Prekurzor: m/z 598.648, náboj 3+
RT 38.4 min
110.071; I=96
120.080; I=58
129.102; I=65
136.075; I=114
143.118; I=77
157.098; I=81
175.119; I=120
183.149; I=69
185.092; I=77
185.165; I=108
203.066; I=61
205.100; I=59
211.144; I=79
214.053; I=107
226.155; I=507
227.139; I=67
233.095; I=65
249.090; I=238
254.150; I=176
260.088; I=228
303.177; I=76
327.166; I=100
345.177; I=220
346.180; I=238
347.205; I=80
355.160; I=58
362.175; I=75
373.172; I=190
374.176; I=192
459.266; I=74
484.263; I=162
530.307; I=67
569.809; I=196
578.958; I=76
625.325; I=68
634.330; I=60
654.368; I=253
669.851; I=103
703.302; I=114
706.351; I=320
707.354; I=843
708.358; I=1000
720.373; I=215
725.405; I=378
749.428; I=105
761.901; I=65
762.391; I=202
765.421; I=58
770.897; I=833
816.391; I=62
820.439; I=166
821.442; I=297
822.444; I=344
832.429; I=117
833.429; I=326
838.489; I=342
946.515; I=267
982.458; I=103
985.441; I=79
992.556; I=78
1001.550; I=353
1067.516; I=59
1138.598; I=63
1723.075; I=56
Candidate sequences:
1) (+26.02)-NITTAEHYLAGIHATR: 80%
2) anything else: 20%
Precursor neutral mass: 1792.922 Da
Matched peaks:
110.071; I=96 (immonium H)
120.080; I=58 (unassigned)
129.102; I=65 (unassigned)
136.075; I=114 (immonium Y)
143.118; I=77 (unassigned)
157.098; I=81 (unassigned)
175.119; I=120 (y1)
183.149; I=69 (unassigned)
185.092; I=77 (unassigned)
185.165; I=108 (unassigned)
203.066; I=61 (unassigned)
205.100; I=59 (unassigned)
211.144; I=79 (unassigned)
214.053; I=107 (unassigned)
226.155; I=507 (a2)
227.139; I=67 (unassigned)
233.095; I=65 (unassigned)
249.090; I=238 (unassigned)
254.150; I=176 (b2)
260.088; I=228 (unassigned)
303.177; I=76 (unassigned)
327.166; I=100 (unassigned)
345.177; I=220 (unassigned)
346.180; I=238 (unassigned)
347.205; I=80 (y3)
355.160; I=58 (unassigned)
362.175; I=75 (unassigned)
373.172; I=190 (unassigned)
374.176; I=192 (unassigned)
459.266; I=74 (unassigned)
484.263; I=162 (y4)
530.307; I=67 (unassigned)
569.809; I=196 (y10^2)
578.958; I=76 (unassigned)
625.325; I=68 (y11-H2O^2)
634.330; I=60 (y11^2)
654.368; I=253 (y6)
669.851; I=103 (y12^2)
703.302; I=114 (unassigned)
706.351; I=320 (unassigned)
707.354; I=843 (unassigned)
708.358; I=1000 (unassigned)
720.373; I=215 (y13^2)
725.405; I=378 (y7)
749.428; I=105 (unassigned)
761.901; I=65 (unassigned)
762.391; I=202 (unassigned)
765.421; I=58 (unassigned)
770.897; I=833 (y14^2)
816.391; I=62 (unassigned)
820.439; I=166 (unassigned)
821.442; I=297 (unassigned)
822.444; I=344 (unassigned)
832.429; I=117 (unassigned)
833.429; I=326 (unassigned)
838.489; I=342 (y8)
946.515; I=267 (unassigned)
982.458; I=103 (unassigned)
985.441; I=79 (unassigned)
992.556; I=78 (unassigned)
1001.550; I=353 (y9)
1067.516; I=59 (unassigned)
1138.598; I=63 (unassigned)
1723.075; I=56 (unassigned)

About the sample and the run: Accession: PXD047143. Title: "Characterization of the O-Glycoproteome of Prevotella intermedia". Biological source: Prevotella intermedia ATCC 25611 = DSM 20706. Recorded for this sample: strain: ATCC 25611. The digestion used trypsin. The peptides were measured on Orbitrap Fusion Lumos.